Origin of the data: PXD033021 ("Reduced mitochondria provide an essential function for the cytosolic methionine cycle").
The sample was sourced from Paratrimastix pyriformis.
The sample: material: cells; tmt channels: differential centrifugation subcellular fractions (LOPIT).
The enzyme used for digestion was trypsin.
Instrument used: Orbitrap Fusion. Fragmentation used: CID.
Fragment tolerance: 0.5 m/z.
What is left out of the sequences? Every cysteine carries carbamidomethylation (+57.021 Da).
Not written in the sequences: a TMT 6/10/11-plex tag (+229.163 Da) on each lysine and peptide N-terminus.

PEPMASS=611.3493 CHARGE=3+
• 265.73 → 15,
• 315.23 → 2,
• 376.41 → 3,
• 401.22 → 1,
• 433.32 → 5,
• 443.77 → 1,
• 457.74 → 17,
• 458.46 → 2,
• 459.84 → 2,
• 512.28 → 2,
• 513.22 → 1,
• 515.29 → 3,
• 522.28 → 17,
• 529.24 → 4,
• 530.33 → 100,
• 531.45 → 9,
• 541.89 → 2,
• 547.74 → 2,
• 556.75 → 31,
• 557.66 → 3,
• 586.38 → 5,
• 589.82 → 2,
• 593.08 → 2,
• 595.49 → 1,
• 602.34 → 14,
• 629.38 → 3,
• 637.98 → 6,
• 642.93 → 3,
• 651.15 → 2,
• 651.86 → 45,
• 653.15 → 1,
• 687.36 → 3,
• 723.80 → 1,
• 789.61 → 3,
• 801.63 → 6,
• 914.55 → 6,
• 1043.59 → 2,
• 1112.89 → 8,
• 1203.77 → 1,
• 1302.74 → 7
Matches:
1. SVVATGGIECVPGK (99%)
Mods: only the fixed ones; Elemental formula: C74[13C]8H140N18[15N]2O24S; Precursor mass error: -1.0 ppm; Intensity explained: 78%; Bonds covered: 10 of 13; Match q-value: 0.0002; Species: Paratrimastix pyriformis; Neutral mass: 1831.026 Da; Order taken from the database: S1-V3
Peak assignments:
265.73	y3^2
376.41	y1
433.32	y2
457.74	b8^2
512.28	y3-H2O
515.29	b3
522.28	b9^2
530.33	y3
531.45	y3 M+1
586.38	b4
602.34	b10^2
629.38	y4
642.93	b11-H2O^2
651.86	b11^2
687.36	b5
789.61	y5
801.63	b7
914.55	b8
1043.59	b9
1302.74	b11